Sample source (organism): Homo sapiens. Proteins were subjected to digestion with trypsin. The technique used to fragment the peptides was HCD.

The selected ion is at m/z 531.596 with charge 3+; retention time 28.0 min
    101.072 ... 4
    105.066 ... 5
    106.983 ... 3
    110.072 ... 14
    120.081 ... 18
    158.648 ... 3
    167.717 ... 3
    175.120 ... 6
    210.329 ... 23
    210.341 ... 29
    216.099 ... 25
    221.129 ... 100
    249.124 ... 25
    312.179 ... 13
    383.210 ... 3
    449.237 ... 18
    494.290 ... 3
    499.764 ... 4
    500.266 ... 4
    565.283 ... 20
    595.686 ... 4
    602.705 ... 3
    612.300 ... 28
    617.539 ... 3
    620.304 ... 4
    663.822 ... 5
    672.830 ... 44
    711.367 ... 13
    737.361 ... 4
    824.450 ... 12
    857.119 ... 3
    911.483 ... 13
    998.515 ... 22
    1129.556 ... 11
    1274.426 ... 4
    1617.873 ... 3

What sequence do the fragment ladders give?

Precursor m/z 531.596 at 3+ works out to 1591.766 Da neutral mass.

y ladder, starting at 19.018 for water plus a proton, read from the C-terminus:
y1 175.120: +156.102 = R
y2 312.179: +137.059 = H
y3 449.237: +137.058 = H
y4 612.300: +163.063 = Y
y5 711.367: +99.067 = V
y6 824.450: +113.083 = L/I
y7 911.483: +87.033 = S
y8 998.515: +87.032 = S
y9 1129.556: +131.041 = M
From: last y ion; to: whole peptide (MH+); difference: 463.22 = a gap (residues unknown)

Partial sequence: [463.22]MSSLVYHHR. Leu and Ile weigh the same, so both are written L.

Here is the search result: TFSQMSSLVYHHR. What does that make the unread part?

463.22 Da is TFSQ, whose residues add up to 463.207.
Total: 1591.757 Da calculated, 1591.766 Da from the precursor.

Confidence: high
Ion assignments: 175.12 is y1, 312.18 is y2, 449.24 is y3, 612.30 is y4, 711.37 is y5, 824.45 is y6, 911.48 is y7, 998.52 is y8, 499.76 is y8^2, 1129.56 is y9, 565.28 is y9^2, 672.83 is y11^2, 249.12 is b2, 620.30 is y10-18^2, 663.82 is y11-18^2, 737.36 is y12-18^2, 221.13 is a2, 216.10 is int SQ, 101.07 is imm. Q, 110.07 is imm. H, 120.08 is imm. F, 500.27 is y8^2 isotope